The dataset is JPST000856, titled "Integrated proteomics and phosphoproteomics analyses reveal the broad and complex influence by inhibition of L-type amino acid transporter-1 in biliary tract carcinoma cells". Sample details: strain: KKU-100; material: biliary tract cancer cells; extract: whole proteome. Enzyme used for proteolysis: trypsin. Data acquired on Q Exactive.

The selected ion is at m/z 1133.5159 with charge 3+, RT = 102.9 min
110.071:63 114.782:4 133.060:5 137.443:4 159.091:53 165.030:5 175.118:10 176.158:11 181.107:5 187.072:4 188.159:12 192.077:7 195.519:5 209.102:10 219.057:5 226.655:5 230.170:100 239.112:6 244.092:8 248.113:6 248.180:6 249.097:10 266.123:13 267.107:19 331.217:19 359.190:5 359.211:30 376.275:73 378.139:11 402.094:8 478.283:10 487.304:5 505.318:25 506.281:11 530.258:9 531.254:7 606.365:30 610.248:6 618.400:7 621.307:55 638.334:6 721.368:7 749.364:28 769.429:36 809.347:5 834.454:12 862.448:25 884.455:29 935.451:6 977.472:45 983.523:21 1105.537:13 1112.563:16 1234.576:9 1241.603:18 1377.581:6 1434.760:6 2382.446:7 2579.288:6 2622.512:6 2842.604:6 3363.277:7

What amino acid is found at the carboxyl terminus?
It is lysine (K).

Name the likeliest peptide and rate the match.
(tmt)-EFDQLDQENDDGWAGAHEEVDYTEK(tmt)
Confidence: 0.99
Alternatives: none found

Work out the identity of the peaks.
Imm-H	110.071
Imm-W	159.091
int(AH-CO)	181.107
int(AH)	209.102
tag ion	230.170
int(HE-CO)	239.112
int(DQ)	244.092
int(HE-H2O)	249.097
int(GAH)	266.123
int(HE)	267.107
a1	331.217
b1	359.211
y1	376.275
a2	478.283
y2-H2O	487.304
y2	505.318
b2	506.281
y3	606.365
b3	621.307
a4	721.368
b4	749.364
y4	769.429
a5	834.454
b5	862.448
y5	884.455
b6	977.472
y6	983.523
b7	1105.537
y7	1112.563
b8	1234.576
y8	1241.603

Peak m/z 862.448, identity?
Peak m/z 862.448 -> b5: the first 5 residues (EFDQL), charge 1+.

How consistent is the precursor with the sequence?
The error is -0.2 ppm, given a calculated m/z of 1133.5161.